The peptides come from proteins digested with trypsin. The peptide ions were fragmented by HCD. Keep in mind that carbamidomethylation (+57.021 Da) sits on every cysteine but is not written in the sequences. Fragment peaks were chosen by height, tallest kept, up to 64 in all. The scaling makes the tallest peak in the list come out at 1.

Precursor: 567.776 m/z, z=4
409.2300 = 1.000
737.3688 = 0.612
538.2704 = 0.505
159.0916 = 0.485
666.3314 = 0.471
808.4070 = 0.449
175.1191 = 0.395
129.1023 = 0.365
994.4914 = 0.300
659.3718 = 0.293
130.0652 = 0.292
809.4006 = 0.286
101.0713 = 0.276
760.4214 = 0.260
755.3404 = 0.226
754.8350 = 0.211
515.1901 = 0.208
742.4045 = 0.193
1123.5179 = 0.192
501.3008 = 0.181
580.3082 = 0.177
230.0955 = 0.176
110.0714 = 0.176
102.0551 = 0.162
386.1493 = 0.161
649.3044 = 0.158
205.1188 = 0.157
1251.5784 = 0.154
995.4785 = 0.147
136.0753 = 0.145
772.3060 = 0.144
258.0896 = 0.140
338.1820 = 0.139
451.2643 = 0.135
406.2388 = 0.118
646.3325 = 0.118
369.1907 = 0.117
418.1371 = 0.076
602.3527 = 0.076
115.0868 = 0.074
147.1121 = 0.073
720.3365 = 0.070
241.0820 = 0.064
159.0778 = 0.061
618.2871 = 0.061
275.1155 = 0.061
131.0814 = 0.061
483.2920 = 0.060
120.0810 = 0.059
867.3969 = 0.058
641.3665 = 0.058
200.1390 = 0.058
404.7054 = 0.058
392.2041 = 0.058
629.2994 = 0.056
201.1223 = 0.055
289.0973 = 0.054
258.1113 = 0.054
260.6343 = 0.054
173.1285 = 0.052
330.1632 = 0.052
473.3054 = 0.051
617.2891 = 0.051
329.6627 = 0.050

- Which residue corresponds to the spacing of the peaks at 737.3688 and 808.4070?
  The difference is 71.0382, which corresponds to alanine (A), residue mass 71.0371.

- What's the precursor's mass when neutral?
  2267.075 Da, found by subtracting 1.00728 from the m/z and multiplying the difference by 4.

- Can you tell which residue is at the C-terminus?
  R, arginine.

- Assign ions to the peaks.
  * 175.1191 = y1 +R
* 409.2300 = y3 +PH
* 205.1188 = y3++
* 538.2704 = y4 +E
* 666.3314 = y5 +Q
* 737.3688 = y6 +A
* 369.1907 = y6++
* 808.4070 = y7 +A
* 404.7054 = y7++
* 994.4914 = y8 +W
* 1123.5179 = y9 +E
* 1251.5784 = y10 +Q
* 754.8350 = y12++ +PC
* 200.1390 = b2 +KA
* 501.3008 = b5 +TTV
* 602.3527 = b6 +T
* 659.3718 = b7 +G
* 760.4214 = b8 +T
* 392.2041 = y3-NH3
* 260.6343 = y4-H2O++
* 649.3044 = y5-NH3
* 720.3365 = y6-NH3
* 617.2891 = y10-H2O++
* 483.2920 = b5-H2O
* 641.3665 = b7-H2O
* 742.4045 = b8-H2O
* 629.2994 = b12-NH3++
* 473.3054 = a5
* 131.0814 = internal TG-CO
* 159.0778 = internal TG
* 173.1285 = internal TV-CO
* 201.1223 = internal TV
* 230.0955 = internal PC-CO
* 258.0896 = internal PC
* 289.0973 = internal CQ
* 386.1493 = internal PCQ
* 418.1371 = internal CQE
* 515.1901 = internal PCQE
* 772.3060 = internal PCQEWA
* 101.0713 = immonium Q
* 102.0551 = immonium E
* 110.0714 = immonium H
* 159.0916 = immonium W
* 755.3404 = y12++ 13C

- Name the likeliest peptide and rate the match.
  KATTVTGTPCQEWAAQEPHR, probability 99%

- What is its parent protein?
  Apolipoprotein(a) (LPA, P08519), residues 1732 to 1751.